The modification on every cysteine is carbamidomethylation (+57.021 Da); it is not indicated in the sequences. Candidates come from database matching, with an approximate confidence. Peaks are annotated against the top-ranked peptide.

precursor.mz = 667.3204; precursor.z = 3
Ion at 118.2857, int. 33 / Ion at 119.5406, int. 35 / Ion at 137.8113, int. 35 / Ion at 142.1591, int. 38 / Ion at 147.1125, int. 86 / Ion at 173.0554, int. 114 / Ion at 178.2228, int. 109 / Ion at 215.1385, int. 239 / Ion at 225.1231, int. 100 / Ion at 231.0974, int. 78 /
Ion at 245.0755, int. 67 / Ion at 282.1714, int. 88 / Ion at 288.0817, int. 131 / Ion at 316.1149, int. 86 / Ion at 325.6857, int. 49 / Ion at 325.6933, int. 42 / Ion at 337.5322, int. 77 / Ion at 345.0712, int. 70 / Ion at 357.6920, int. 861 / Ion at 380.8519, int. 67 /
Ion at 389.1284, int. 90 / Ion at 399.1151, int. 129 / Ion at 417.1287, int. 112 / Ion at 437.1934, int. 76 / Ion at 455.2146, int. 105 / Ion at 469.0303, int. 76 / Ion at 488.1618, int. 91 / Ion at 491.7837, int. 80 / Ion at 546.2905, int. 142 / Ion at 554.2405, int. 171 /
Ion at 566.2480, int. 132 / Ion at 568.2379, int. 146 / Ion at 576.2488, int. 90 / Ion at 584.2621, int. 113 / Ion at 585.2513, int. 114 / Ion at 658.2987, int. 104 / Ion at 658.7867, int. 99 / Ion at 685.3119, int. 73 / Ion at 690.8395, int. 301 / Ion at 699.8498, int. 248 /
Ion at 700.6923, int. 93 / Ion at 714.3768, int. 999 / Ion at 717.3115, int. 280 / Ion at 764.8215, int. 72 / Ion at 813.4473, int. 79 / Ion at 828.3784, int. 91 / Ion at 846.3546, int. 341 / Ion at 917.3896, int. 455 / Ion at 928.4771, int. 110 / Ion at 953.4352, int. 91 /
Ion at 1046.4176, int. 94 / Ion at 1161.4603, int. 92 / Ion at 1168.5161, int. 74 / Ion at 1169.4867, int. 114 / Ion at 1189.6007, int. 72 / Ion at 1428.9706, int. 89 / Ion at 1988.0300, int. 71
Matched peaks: 147.1125 = y1+ | 546.2905 = y6+ | 714.3768 = y8+ | 357.6920 = y8++ | 813.4473 = y9+ | 928.4771 = y10+ | 699.8498 = y15++ | 690.8395 = y15-H2O++ | 225.1231 = b2-H2O+ | 455.2146 = b4-H2O+ | 584.2621 = b5-H2O+ | 953.4352 = b9-H2O+ | 1169.4867 = b11-H2O+ | 215.1385 = a2+ | 231.0974 = int(ET)
Possible identities:
1. ELETEPGSQTDVPAAGAAEK (confidence 90%)
Modified residues: none | Formula: C83H134N22O35 | Monoisotopic mass: 1998.9382 Da | Bond coverage: 6 of 19

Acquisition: Experimental condition: run type: standard. Fragmentation by HCD. Sample: chemically synthesised peptides.